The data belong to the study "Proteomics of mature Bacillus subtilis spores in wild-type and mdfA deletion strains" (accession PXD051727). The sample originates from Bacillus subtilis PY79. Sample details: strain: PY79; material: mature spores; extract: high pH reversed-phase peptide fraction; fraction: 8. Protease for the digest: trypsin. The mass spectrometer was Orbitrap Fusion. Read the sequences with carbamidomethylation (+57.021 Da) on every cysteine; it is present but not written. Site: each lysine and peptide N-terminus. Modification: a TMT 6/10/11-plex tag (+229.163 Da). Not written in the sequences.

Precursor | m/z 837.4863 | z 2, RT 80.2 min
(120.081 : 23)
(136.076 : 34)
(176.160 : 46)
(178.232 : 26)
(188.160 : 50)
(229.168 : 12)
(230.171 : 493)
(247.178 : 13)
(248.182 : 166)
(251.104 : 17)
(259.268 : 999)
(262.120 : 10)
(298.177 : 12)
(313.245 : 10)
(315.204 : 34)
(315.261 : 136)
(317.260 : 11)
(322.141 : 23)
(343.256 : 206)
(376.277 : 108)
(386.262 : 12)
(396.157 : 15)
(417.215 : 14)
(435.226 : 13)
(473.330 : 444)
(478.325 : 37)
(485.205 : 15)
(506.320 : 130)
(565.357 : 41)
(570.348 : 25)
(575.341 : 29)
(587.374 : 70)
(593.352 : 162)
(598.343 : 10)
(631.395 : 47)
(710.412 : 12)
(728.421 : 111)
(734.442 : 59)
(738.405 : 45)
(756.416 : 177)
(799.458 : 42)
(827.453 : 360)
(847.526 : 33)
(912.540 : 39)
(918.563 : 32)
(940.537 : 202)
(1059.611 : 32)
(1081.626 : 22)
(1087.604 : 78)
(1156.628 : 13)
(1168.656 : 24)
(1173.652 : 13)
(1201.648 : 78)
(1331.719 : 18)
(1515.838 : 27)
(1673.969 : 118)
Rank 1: LYSYALFNPK
Estimated confidence: confident
Modified residues: only the fixed ones
Chemical formula: C76[13C]8H126N14[15N]2O19
Share of listed intensity explained: 70%
Cleavages seen: 9 of 9
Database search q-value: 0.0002
Precursor neutral mass: 1672.958 Da
Marked peaks: 376.277 y_1; 473.330 y_2; 587.374 y_3; 734.442 y_4; 847.526 y_5; 918.563 y_6; 1081.626 y_7; 1168.656 y_8; 1331.719 y_9; 343.256 b_1; 506.320 b_2; 593.352 b_3; 756.416 b_4; 827.453 b_5; 940.537 b_6; 1087.604 b_7; 1201.648 b_8; 570.348 y_3-NH3; 575.341 b_3-H2O; 738.405 b_4-H2O; 315.261 a_1; 478.325 a_2; 565.357 a_3; 728.421 a_4; 799.458 a_5; 912.540 a_6; 1059.611 a_7; 1173.652 a_8; 1673.969 parent; 251.104 int(YS); 262.120 int(FN); 322.141 int(SYA); 435.226 int(SYAL); 485.205 int(YSYA); 120.081 imm. F; 136.076 imm. Y; 230.171 intact tag